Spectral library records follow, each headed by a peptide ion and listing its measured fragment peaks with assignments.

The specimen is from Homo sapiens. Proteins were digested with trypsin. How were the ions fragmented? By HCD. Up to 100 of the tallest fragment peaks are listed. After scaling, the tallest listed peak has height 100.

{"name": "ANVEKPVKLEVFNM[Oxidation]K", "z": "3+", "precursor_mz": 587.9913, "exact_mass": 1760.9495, "mz": [101.072,102.055,110.072,112.087,113.071,115.050,115.087,120.081,124.039,127.087,129.066,129.102,130.086,133.043,136.076,141.066,141.102,143.118,147.113,155.081,158.092,159.076,159.113,167.081,169.061,169.133,173.128,175.119,183.113,183.149,186.087,186.124,187.071,195.076,195.113,196.144,197.128,198.088,199.071,199.181,201.123,214.119,215.139,222.124,224.139,225.122,226.119,227.102,229.118,230.150,234.123,240.134,243.131,244.165,249.123,258.145,262.087,262.119,262.151,277.118,283.143,285.156,294.149,325.223,327.166,344.194,345.225,369.177,408.189,425.184,459.263,491.262,555.258,560.212,571.319,578.839,581.264,590.330,610.838,617.824,654.329,659.379,666.422,675.352,701.370,708.381,716.854,719.375,720.365,783.371,819.405,832.458,833.448,837.423,896.455,932.488,936.486,960.544,1099.539,1156.667], "intensity": [5,14,30,4,2,3,5,47,5,3,5,100,12,3,20,30,5,4,16,2,8,12,4,3,18,10,5,17,4,3,38,10,5,4,3,5,13,2,3,4,7,4,23,3,4,3,5,2,4,5,5,22,9,4,5,4,3,5,25,2,3,5,6,12,5,6,3,4,5,4,7,10,8,2,25,4,3,9,4,5,6,6,2,5,5,8,4,11,4,6,14,8,4,7,5,6,5,4,5,5], "annotation": ["","imm. E","","","","","","imm. F","","","","y1-H2O","y1-NH3","","","","","","y1","","a2","","","","b2-NH3","","","","","","b2","","","","","","","","","","","","","","","","","","","y2-CH4SO","","","","","","","","","","y2-NH3","","b3","y2","internal KPV","","y3-CH4SO","","","y3","","","y4-CH4SO","y4","","","y10-CH4SO^2","","y5-CH4SO","y10^2","","y5","","internal PVKLEV","","","","","y6-CH4SO","","y6","","y7-CH4SO","","","y7","","","","","y10-CH4SO"]}
Conf.: 99%

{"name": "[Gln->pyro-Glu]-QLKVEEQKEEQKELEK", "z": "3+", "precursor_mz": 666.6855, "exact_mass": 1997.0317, "mz": [101.071,102.055,110.071,115.087,120.081,127.086,129.066,129.102,130.086,136.076,141.102,143.117,145.097,147.112,155.081,159.076,169.096,171.076,172.108,173.128,175.119,181.060,183.113,183.149,185.092,187.144,195.075,195.112,197.129,201.123,212.139,215.139,216.097,219.079,225.042,225.123,226.118,229.117,239.149,240.097,240.133,241.081,244.165,258.145,276.155,283.139,302.149,315.653,328.162,341.017,345.187,351.167,353.217,355.067,359.027,366.147,369.220,389.239,424.291,434.274,452.285,464.249,500.271,518.281,533.246,561.513,568.359,581.320,585.409,590.286,593.694,608.265,614.315,626.279,630.299,634.333,634.846,636.324,637.311,643.436,700.349,710.375,722.372,747.346,757.380,769.352,773.877,774.404,796.901,823.409,846.460,868.513,885.461,887.447,889.400,903.490,904.477,967.560,1014.494,1032.524], "intensity": [7,10,14,2,12,5,6,100,15,15,3,2,3,16,7,4,4,2,3,8,19,2,3,3,3,4,2,5,6,5,2,5,4,4,2,3,4,4,2,4,12,5,2,10,5,4,2,3,4,3,5,2,2,4,16,5,6,2,4,5,14,4,3,3,4,3,2,5,3,4,2,2,2,4,6,4,2,4,4,2,3,3,4,2,2,2,4,4,2,5,4,6,3,3,2,6,3,3,4,6], "annotation": ["imm. Q","imm. E","","","","","","y1-H2O","y1-NH3","","","","","y1","","","","","","","","","","","","","","","a2","","","","","","","b2","","","","","","","","y2-H2O","y2","","","","","","","","b3","","","","","y3","a4","b4-H2O","b4","","y4-H2O","y4","","","","","","","","","","","","","","y10-NH3^2","","","y11-H2O^2","b6","","","","","y12^2","","","y13^2","","","y7-H2O","","","","","","","y8"]}
Conf.: 99%